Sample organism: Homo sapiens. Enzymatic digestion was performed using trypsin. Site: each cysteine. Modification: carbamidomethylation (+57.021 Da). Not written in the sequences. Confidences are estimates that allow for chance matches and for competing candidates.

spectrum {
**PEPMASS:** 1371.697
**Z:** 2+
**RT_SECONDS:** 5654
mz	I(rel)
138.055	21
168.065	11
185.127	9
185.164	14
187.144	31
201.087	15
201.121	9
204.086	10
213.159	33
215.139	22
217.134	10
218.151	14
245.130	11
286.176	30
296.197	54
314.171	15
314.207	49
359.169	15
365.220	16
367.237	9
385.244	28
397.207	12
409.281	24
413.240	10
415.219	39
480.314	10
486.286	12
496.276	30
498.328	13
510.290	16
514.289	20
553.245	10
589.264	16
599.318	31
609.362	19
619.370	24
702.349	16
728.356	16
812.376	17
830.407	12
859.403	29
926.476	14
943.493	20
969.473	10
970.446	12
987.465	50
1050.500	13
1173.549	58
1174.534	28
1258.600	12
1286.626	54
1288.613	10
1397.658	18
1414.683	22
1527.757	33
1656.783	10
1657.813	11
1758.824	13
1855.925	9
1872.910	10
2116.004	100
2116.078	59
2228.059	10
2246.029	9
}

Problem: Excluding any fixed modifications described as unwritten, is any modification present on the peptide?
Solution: No.

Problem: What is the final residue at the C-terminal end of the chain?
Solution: K, lysine.

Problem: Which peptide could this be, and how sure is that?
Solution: IVTIAEPFNTELQLWQMESFFAK - almost certain

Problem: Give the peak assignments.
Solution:
218.151  y2
365.220  y3
599.318  y5
728.356  y6
859.403  y7
987.465  y8
1173.549  y9
1286.626  y10
1414.683  y11
1527.757  y12
1656.783  y13
2116.004  y17
213.159  b2
314.207  b3
498.328  b5
201.121  y2-NH3
970.446  y8-NH3
1397.658  y11-NH3
2228.059  y18-NH3
296.197  b3-H2O
409.281  b4-H2O
480.314  b5-H2O
609.362  b6-H2O
185.164  a2
185.127  int. IA
187.144  int. TI-CO
201.087  int. AE
215.139  int. TI
217.134  int. PF-CO
245.130  int. PF
286.176  int. TIA
314.171  int. IAE
359.169  int. PFN
385.244  int. VTIA
415.219  int. TIAE
589.264  int. PFNTE
702.349  int. PFNTEL

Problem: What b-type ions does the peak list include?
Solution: b2, b3 and b5.

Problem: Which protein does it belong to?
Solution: Glutamyl aminopeptidase (ENPEP, Q07075), residues 892 to 914.

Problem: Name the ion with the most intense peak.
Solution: m/z 2116.004 corresponds to y17, i.e. the last 17 residues (PFNTELQLWQMESFFAK), charge 1+.